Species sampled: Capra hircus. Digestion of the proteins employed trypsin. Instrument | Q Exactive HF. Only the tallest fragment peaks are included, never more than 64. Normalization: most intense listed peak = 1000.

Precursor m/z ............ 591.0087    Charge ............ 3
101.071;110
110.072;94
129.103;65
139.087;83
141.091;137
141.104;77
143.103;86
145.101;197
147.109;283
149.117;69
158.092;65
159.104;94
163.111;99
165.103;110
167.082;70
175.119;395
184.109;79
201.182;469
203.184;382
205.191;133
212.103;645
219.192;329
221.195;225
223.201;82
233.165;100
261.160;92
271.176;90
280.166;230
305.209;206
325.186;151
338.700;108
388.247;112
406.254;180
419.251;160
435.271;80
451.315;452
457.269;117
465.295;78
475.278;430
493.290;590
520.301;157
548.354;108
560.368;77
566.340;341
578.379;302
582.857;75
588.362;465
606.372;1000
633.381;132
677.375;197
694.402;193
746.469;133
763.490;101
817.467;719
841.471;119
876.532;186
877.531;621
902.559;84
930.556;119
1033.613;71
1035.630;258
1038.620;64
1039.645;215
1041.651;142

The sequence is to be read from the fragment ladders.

The neutral mass of the precursor (m/z 591.0087, 3+) is 1770.004 Da.

y ions in order from the C-terminus, measured from water plus a proton (19.018):
y1 451.315: +432.297 = K(+304.21)
y2 566.340: +115.025 = D
y3 694.402: +128.062 = Q
y4 841.471: +147.069 = F
Taking the last y ion from MH+ leaves 929.54 = an open gap

b ions in order from the N-terminus, measured from a proton (1.007):
b1 406.254: +405.247 = T with the terminal +304.21
b2 493.290: +87.036 = S
b3 606.372: +113.082 = L/I
b5 817.467: +211.095 = a gap that fits N + P (order open)
b6 930.556: +113.089 = L/I

Partial sequence: [iTRAQ8plex]-TSL<gap 211.095>LFQDK[iTRAQ8plex]. L = Leu or Ile.

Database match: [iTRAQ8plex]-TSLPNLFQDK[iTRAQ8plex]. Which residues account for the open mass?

PN weighs 211.096, for the gap of 211.095.
Whole peptide: calculated 1770.014 Da, measured 1770.004.

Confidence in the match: 0.99
Assigned peaks: 606.372 = b(3); 817.467 = b(5); 493.290 = b(2); 588.362 = b(3)-H2O; 451.315 = y(1); 475.278 = b(2)-H2O; 566.340 = y(2); 578.379 = a(3); 305.209 = whole tag; 677.375 = y(3)-NH3; 694.402 = y(3); 406.254 = b(1); 325.186 = internal-LPN; 841.471 = y(4); 930.556 = b(6); 101.071 = immonium Q; 338.700 = y(3)-H2O++; 902.559 = a(6); 465.295 = a(2)